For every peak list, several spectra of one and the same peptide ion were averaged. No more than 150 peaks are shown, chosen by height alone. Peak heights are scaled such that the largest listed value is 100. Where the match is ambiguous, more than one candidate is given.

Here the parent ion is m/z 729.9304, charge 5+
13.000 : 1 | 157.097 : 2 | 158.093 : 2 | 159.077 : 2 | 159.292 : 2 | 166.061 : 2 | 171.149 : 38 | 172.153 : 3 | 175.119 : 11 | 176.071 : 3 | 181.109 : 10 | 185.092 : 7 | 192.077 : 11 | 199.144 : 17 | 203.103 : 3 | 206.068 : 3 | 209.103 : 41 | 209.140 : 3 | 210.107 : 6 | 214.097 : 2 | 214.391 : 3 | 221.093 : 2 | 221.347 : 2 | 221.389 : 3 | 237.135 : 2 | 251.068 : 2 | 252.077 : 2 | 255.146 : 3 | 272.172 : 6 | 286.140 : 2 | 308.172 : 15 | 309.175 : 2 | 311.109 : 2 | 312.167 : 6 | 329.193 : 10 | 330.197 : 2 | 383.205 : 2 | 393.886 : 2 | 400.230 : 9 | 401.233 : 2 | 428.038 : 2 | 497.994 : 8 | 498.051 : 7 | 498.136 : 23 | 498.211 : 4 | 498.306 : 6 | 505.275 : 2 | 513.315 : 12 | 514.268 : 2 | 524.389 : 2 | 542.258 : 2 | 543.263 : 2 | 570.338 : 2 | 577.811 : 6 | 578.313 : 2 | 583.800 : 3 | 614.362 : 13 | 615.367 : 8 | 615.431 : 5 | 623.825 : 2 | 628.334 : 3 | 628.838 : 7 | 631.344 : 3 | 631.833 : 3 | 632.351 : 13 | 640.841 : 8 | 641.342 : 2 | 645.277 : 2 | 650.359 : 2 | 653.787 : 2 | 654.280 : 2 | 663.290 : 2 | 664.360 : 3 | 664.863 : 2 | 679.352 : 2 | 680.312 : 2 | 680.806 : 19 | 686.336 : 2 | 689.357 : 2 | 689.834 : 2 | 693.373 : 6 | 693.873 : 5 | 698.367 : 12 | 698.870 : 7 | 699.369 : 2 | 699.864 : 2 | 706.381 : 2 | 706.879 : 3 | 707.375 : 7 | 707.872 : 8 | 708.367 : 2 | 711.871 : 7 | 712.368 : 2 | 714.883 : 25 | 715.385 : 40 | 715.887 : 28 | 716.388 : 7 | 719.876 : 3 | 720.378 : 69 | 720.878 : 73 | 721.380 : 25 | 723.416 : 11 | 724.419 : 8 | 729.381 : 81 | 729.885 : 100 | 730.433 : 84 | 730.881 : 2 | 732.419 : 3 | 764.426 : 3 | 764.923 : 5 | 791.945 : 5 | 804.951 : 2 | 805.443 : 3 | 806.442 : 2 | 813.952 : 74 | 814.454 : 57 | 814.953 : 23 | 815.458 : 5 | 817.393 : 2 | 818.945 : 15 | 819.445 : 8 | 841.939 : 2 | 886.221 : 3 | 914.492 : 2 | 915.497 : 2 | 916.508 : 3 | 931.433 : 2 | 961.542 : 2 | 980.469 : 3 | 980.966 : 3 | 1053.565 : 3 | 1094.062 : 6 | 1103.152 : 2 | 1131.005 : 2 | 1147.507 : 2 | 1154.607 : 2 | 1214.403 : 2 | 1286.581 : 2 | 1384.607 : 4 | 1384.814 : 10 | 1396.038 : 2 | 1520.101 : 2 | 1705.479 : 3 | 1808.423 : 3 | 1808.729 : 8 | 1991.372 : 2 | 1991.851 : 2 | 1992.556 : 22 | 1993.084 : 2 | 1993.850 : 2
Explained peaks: 175.119 y1+ +R, 272.172 y2+ +P, 329.193 y3+ +G, 400.230 y4+ +A, 513.315 y5+ +L, 570.338 y6+ +G, 914.492 y9+ +IAC[Carbamidomethyl], 158.093 y1-NH3+, 255.146 y2-NH3+, 312.167 y3-NH3+, 330.197 y3+ 13C, 401.233 y4+ 13C, 915.497 y9+ 13C
Best match: ALESAGQM[Oxidation]LPC[Carbamidomethyl]EPPHYGEEATWGGM[Oxidation]IAC[Carbamidomethyl]GLAGPR - 60%

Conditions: Biological source: Escherichia coli. Fragmentation: HCD.